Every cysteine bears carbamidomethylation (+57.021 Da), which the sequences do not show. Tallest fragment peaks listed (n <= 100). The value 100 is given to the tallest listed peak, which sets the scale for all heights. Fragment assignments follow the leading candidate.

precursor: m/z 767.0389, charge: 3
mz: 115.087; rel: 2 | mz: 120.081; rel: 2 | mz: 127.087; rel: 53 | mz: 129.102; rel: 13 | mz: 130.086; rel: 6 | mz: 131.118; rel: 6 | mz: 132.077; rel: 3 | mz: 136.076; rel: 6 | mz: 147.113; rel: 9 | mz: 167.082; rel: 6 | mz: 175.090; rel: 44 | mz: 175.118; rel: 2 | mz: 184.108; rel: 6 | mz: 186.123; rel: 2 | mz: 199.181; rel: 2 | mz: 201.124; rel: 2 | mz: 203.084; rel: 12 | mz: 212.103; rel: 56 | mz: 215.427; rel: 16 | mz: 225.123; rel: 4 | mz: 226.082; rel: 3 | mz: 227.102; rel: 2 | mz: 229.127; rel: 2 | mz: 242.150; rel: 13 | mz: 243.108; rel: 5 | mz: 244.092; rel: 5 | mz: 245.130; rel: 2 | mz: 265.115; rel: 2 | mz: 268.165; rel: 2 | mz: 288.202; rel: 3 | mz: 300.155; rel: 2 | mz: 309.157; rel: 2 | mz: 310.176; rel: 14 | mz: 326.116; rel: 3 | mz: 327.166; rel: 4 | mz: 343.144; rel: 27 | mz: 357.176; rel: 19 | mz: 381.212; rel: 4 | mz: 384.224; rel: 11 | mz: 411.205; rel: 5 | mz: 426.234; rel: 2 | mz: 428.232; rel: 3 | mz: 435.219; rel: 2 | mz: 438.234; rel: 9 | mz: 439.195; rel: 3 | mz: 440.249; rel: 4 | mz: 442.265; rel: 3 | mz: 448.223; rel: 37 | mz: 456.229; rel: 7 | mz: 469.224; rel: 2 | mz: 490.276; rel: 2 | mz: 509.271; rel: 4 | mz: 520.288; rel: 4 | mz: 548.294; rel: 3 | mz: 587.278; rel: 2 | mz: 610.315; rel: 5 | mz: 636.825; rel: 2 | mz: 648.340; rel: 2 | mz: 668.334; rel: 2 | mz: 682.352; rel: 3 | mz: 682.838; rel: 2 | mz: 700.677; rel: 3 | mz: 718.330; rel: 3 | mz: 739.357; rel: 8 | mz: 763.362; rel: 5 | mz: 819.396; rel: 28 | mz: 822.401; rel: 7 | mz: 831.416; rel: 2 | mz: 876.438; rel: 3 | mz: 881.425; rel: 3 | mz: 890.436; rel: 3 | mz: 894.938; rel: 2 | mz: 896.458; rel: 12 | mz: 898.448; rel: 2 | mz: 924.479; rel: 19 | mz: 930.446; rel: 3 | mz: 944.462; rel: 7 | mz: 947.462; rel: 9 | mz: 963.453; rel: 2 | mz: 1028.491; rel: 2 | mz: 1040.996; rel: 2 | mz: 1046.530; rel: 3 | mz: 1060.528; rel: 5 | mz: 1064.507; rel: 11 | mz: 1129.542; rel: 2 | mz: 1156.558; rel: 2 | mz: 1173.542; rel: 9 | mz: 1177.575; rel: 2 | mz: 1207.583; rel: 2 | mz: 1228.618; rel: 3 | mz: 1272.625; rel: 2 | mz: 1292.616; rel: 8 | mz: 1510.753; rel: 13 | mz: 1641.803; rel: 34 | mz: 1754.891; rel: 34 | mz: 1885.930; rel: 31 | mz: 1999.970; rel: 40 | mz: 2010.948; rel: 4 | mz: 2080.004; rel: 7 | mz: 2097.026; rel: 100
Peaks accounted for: y1 (147.113); y2 (310.176); y3 (381.212); y4 (438.234); y5 (509.271); y6 (610.315); y7 (739.357); y9 (924.479); y12 (1207.583); y13++ (682.352); y14 (1510.753); y15 (1641.803); y16 (1754.891); y17 (1885.930); y18 (1999.970); y19 (2097.026); b2 (203.084); y1-H2O (129.102); y1-NH3 (130.086); y19-NH3 (2080.004); a2 (175.090); int PN-CO (184.108); int GK (186.123); int PN (212.103); int ADG (244.092); int ML (245.130); int MPN (343.144); int MFR (435.219); int PNML (456.229); Imm-F (120.081); Imm-Y (136.076)
Best candidate: AMPNMLMFRPADGKETAGAYK, 99%
Modifications: none | Precursor mass error: -0.5 ppm | Matched intensity: 57% | Backbone bonds with an ion: 16 of 20 | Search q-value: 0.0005 | From protein: transketolase (LOC100837200, I1H1V5) | Location: 563-583 | Taxon: Brachypodium distachyon | Neutral mass: 2298.095 Da

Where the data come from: The biological material was derived from Brachypodium distachyon. Conditions of this sample: material: leaf; health: healthy; extract: co-immunoprecipitation eluate, in-gel trypsin digest. Proteins were cut into peptides with trypsin. MS used: Q Exactive HF. Fragment m/z values are singly charged equivalents where a charge could be assigned, and as recorded otherwise.